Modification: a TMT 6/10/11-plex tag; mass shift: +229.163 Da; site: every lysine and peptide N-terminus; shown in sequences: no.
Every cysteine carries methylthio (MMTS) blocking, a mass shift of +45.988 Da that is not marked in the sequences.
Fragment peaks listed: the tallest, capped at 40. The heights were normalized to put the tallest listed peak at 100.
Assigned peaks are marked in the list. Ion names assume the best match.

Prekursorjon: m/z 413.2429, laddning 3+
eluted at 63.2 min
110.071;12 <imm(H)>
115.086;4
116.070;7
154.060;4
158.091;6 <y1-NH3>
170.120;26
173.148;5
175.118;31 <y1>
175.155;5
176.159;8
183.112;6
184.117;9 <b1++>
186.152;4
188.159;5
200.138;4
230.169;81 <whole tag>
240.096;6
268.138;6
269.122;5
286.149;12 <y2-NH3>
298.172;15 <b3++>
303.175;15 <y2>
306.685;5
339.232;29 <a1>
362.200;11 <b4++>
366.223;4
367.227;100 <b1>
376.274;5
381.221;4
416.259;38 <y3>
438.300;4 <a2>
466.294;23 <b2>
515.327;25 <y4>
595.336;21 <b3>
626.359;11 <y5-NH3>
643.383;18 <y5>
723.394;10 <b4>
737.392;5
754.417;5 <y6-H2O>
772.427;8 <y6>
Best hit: HVEQVLQR (prob. 99%)
Modified residues: only the fixed ones
Chemical formula: C51[13C]4H93N16[15N]O15
Theoretical neutral mass: 1236.7142 Da
Precursor error: -5.9 ppm
Matched intensity: 80%
Backbone bonds with an ion: 7 of 7
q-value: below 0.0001
Residues the ladder does not order: none

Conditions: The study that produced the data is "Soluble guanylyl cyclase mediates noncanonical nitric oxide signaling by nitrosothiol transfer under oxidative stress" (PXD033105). The study covers Mus musculus and Rattus norvegicus. Proteins digested with trypsin, TMT 10-plex labelled, pooled, high-pH RP fractionated; biotinylated (formerly S-nitrosated) peptides enriched by avidin affinity; nano-LC C18 on Orbitrap, data-dependent CID MS/MS. The enzyme used for digestion was trypsin. Which instrument? Q Exactive HF.